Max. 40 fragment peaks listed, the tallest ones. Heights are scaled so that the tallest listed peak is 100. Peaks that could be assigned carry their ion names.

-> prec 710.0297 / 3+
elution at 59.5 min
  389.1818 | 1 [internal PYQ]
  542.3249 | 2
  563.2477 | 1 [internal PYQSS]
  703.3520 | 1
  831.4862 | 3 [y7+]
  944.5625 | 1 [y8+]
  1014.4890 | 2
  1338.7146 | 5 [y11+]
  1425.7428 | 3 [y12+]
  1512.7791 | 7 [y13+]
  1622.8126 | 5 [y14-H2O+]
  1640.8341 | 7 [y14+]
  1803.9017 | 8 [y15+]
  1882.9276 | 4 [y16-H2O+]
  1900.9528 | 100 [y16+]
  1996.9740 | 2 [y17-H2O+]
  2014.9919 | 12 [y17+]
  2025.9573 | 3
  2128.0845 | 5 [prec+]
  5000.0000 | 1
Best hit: INPYQSSPC[Carbamidomethyl]HIELILSEK, about even / INPYQSSPC[Carbamidomethyl]HIEIILSEK, about even
The sequence fits with Ile and with Leu.

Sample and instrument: Sampled organism(s): Adineta vaga. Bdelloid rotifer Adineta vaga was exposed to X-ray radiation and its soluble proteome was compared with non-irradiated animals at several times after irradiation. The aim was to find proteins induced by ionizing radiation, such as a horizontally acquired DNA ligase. Experimental condition: material: whole animal soluble protein extract. Proteolytic enzyme: trypsin. Which instrument? timsTOF Pro.